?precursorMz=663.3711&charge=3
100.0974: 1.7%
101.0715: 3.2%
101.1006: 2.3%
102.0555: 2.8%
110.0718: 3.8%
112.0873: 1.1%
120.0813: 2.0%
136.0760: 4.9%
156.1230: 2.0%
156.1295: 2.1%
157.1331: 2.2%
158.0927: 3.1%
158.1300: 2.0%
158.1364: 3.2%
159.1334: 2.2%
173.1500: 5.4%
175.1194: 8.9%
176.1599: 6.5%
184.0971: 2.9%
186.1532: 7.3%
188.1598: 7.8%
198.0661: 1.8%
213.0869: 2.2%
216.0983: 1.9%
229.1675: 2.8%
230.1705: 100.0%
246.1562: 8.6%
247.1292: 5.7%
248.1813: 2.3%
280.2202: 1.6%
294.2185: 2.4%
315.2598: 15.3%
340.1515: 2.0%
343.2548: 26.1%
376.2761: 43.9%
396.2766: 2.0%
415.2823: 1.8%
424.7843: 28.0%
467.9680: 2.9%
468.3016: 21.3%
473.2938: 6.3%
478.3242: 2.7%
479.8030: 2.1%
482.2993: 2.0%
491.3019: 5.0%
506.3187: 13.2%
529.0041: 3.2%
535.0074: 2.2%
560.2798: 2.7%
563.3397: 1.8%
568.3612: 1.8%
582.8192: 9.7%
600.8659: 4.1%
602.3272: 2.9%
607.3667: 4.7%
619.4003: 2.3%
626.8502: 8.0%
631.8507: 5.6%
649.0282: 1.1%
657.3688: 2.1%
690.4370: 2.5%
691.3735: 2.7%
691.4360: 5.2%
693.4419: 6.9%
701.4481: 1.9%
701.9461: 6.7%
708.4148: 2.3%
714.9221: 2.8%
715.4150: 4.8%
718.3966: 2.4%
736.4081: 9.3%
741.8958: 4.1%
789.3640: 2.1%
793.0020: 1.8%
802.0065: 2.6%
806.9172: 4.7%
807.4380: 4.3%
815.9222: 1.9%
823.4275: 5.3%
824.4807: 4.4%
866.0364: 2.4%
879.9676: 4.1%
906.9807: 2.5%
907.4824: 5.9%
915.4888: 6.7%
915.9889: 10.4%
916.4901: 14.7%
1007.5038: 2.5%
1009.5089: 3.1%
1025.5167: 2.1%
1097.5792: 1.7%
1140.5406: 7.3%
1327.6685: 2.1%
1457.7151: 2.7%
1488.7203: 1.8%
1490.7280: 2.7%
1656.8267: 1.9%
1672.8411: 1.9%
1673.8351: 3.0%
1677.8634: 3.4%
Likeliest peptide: [+229.1629]-LYTEAW[+31.9898]DK[+229.1629]DK[+229.1629]
Assignment confidence: 90%
Mods: a TMT 6/10/11-plex tag on the N-terminus, dioxidation on W6, a TMT 6/10/11-plex tag on K8 and a TMT 6/10/11-plex tag on K10
Formula: C82[13C]12H145N16[15N]3O27
Monoisotopic mass: 1987.0871 Da
Mass error: +2.2 ppm
Intensity explained: 56%
Bond coverage: 9 of 9
Source protein: Nebulin (Neb, A0A571BF58)
Residues whose order the peaks leave open: none
Identified fragments:
- 102.0555: immonium E
- 136.0760: immonium Y
- 230.1705: tag ion
- 246.1562: y2^2
- 315.2598: a1
- 343.2548: b1
- 376.2761: y1
- 424.7843: y3^2
- 473.2938: y2-H2O
- 478.3242: a2
- 482.2993: y4^2
- 491.3019: y2
- 506.3187: b2
- 582.8192: y5-NH3^2
- 607.3667: b3
- 626.8502: y6^2
- 657.3688: prec-H2O^3
- 691.3735: y7^2
- 708.4148: a4
- 718.3966: b4-H2O
- 736.4081: b4
- 741.8958: y8^2
- 806.9172: b9^2
- 807.4380: b5
- 823.4275: y9^2
- 1007.5038: b6-H2O
- 1025.5167: b6
- 1140.5406: b7

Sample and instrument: Species: Mus musculus. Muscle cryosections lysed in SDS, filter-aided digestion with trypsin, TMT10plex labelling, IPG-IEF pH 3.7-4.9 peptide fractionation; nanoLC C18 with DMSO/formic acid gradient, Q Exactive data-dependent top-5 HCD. Experimental condition: strain: C57BL/6 background; material: tibialis anterior muscle; health: mixed: healthy and Duchenne muscular dystrophy models; time: 80 weeks of age; multiplexed genotypes: wild type, mdx, mdx52 (3 mice each); fraction: IEF fraction 45. Digested with trypsin. The mass spectrometer used was Q Exactive, with HCD as the fragmentation method.